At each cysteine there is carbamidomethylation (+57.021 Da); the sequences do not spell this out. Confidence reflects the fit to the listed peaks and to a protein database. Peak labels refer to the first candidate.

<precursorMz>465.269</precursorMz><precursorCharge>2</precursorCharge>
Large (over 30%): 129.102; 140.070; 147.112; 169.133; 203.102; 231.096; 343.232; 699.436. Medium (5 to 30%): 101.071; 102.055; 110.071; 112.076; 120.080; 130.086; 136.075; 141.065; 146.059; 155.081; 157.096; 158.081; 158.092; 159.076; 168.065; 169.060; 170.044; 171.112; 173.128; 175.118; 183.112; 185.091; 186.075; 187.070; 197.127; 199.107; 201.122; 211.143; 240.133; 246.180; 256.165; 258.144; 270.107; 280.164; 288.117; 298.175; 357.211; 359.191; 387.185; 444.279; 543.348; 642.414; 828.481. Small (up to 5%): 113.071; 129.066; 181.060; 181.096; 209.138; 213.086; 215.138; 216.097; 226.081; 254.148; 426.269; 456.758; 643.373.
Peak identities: 147.112 y1 +K, 246.180 y2 +V, 343.232 y3 +P, 444.279 y4 +T, 543.348 y5 +V, 642.414 y6 +V, 699.436 y7 +G, 828.481 y8 +E, 231.096 b2 +TE, 288.117 b3 +G, 387.185 b4 +V, 129.102 y1-H2O, 130.086 y1-NH3, 426.269 y4-H2O, 213.086 b2-H2O, 270.107 b3-H2O, 203.102 a2, 359.191 a4, 456.758 prec-NH3^2, 157.096 internal GV, 159.076 internal EG-CO, 169.060 internal EG-H2O, 169.133 internal PV-CO, 171.112 internal TP-CO, 173.128 internal VT-CO, 181.096 internal TP-H2O, 183.112 internal VT-H2O, 187.070 internal EG, 197.127 internal PV, 199.107 internal TP, 201.122 internal VT, 256.165 internal GVV, 280.164 internal VTP-H2O, 298.175 internal VTP, 357.211 internal GVVT, 102.055 imm E
Match: TEGVVTPVK [99%]
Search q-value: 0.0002

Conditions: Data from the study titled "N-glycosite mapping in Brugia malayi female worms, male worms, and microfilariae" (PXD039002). This one is from Brugia malayi. Sample conditions: material: microfilariae; time: microfilariae; treatment: PNGase F deglycosylation in 18O water; extract: total tryptic peptides (no enrichment). Peptides were produced with trypsin as the protease. Run on Q Exactive, fragmented with HCD.